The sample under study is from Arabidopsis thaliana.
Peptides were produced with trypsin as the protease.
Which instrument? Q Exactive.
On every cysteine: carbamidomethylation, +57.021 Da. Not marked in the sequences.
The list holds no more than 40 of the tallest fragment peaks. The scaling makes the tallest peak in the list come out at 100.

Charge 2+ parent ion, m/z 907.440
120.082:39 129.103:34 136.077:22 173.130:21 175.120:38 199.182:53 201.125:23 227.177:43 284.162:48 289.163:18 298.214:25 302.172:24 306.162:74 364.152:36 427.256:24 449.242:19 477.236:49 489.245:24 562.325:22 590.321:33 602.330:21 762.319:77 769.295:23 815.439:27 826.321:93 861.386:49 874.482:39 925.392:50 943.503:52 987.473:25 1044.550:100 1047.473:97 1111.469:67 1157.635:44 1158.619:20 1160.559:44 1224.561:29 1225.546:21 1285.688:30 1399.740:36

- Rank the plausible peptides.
  IIAEYIWVGGSGM(+15.99)DMR
Posterior probability: 98%

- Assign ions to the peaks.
  136.077 is Imm-Y | 175.120 is y_1 | 199.182 is a_2 | 227.177 is b_2 | 298.214 is b_3 | 306.162 is y_2 | 364.152 is internal-AEY | 427.256 is b_4 | 477.236 is internal-IAEY | 562.325 is a_5 | 590.321 is b_5 | 762.319 is y_8-CH4SO | 769.295 is y_7 | 826.321 is y_8 | 925.392 is y_9 | 1047.473 is y_10-CH4SO | 1111.469 is y_10 | 1160.559 is y_11-CH4SO | 1224.561 is y_11

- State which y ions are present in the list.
  y1, y2, y7, y8, y9, y10 and y11.

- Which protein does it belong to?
  Glutamine synthetase cytosolic isozyme 1-1 (GLN1-1, Q56WN1), residues 19 to 34; it is shared, with other genes numbering 4.

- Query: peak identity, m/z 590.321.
  At m/z 590.321 the ion is b_5, which denotes the first 5 residues (IIAEY), charge 1+.

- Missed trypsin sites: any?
  No missed sites.